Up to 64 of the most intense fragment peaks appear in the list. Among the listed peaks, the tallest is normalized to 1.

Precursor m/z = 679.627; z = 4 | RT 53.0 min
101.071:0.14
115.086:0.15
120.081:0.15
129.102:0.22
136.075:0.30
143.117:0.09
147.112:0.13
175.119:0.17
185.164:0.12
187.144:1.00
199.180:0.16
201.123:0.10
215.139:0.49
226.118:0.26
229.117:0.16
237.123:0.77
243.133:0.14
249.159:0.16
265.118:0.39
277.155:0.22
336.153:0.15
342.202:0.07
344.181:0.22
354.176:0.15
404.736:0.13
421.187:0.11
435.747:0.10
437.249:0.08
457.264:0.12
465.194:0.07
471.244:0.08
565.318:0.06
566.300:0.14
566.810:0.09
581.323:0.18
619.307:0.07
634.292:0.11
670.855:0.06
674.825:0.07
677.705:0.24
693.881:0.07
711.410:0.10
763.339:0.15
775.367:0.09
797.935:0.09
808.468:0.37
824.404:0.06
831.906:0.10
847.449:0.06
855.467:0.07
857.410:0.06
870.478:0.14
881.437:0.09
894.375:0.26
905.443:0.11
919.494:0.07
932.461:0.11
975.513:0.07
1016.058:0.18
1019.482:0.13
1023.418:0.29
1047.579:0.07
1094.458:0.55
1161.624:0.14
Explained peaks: 101.071 (imm Q), 129.102 (y1-H2O), 147.112 (y1), 187.144 (a2), 215.139 (b2), 342.202 (int. EIV), 344.181 (b3), 354.176 (int. QPQ), 404.736 (y6++), 457.264 (b4), 471.244 (int. EIVE), 581.323 (y9++), 677.705 (y17+++), 693.881 (y11++), 711.410 (y5), 808.468 (y6), 919.494 (y7-NH3), 1016.058 (y17++), 1161.624 (y9)
Candidate sequences: {"TIEIVEPPKPPQPQPQQPPQK(+114.04)PK": "very likely"}
Modifications: a diglycine remnant of ubiquitin on K21 | Chemical formula: C123H199N33O36 | Theoretical neutral mass: 2714.4755 Da | Intensity explained: 37% | Cleavages seen: 9 of 22 | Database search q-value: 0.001
Probable second peptide in the scan: TYAEMENVMDR, charge 2, m/z 679.79; its peaks: 175.119 (y1), 265.118 (b2), 336.153 (b3), 421.187 (y3), 465.194 (b4), 634.292 (y5), 763.339 (y6), 894.375 (y7), 1023.418 (y8), 1094.458 (y9)

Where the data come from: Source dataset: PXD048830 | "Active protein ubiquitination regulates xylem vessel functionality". Sample from Arabidopsis thaliana. The sample: material: seedling; treatment: dexamethasone (DEX); dose: 10 uM; time: 6 h; medium: Murashige and Skoog medium; extract: ubiquitin remnant (K-ε-GG) peptide immunoprecipitation. Digest: trypsin. How were the spectra acquired? On Q Exactive Plus, using HCD.